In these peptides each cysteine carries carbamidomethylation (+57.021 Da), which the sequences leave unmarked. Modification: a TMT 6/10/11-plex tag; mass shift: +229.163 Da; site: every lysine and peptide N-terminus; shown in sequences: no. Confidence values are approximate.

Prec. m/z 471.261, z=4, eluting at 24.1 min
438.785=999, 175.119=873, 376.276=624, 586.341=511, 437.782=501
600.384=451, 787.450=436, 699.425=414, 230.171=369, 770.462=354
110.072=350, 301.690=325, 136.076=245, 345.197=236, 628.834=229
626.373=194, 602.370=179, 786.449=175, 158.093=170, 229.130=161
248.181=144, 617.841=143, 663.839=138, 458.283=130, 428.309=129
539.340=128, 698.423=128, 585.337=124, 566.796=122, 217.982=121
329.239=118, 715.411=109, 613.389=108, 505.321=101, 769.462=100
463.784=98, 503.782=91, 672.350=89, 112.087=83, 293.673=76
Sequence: VVQGHQQLDSYK + a sodium ion in place of a proton (+21.982 Da) (site open)
Match confidence: probable, 90%
Organism: Rattus norvegicus | Precursor neutral mass: 1881.015 Da
Assigned peaks: immonium H (110.07) | immonium Y (136.08) | tag ion (230.17) | b1 (329.24) | y1 (376.28) | b2 (428.31) | b7(2+) (503.78) | y2 (539.34) | y7(2+) (566.80) | b4 (613.39) | y3 (626.37) | b9(2+) (628.83) | y9(2+) (663.84) | b10(2+) (672.35)

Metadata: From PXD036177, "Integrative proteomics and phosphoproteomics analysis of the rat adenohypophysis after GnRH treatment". The sample was sourced from Rattus norvegicus. Sample details: material: adenohypophysis; multiplexed conditions: negative control and GnRH (gonadorelin) treated. The digesting enzyme was trypsin. Fragment spectra were generated by HCD and measured on Q Exactive HF.